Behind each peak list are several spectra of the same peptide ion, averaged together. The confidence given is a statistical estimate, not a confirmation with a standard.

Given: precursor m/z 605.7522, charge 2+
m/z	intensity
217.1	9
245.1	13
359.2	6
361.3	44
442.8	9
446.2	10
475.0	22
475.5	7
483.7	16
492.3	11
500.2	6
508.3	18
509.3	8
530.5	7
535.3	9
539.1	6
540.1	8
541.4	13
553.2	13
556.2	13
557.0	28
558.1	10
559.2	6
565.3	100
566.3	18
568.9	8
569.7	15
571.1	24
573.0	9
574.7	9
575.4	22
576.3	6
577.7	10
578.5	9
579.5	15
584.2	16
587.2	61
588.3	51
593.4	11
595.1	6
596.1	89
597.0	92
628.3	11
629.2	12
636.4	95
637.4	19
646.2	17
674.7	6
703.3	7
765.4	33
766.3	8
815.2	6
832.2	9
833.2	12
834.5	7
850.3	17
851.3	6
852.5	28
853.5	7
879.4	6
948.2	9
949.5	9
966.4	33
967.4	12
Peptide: DENSEAGFGER, probability 99%
Modified residues: none; Protein match: Ribosome biogenesis protein bms1 (bms1, O94653); Residues: 359-369
What each peak is:
361.3	y3
508.3	y4
565.3	y5
636.4	y6
765.4	y7
852.5	y8
966.4	y9
245.1	b2
359.2	b3
446.2	b4
575.4	b5
646.2	b6
703.3	b7
850.3	b8
834.5	y8-H2O
949.5	y9-NH3
628.3	b6-H2O
629.2	b6-NH3
217.1	a2
879.4	a9
597.0	parent-H2O++
509.3	y4 13C
566.3	y5 13C
576.3	b5 13C
637.4	y6 13C
766.3	y7 13C
851.3	b8 13C
853.5	y8 13C
967.4	y9 13C

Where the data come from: The analysed material came from Schizosaccharomyces pombe. Fragmentation used: CID. Expect fragment mass errors of up to 0.5 m/z.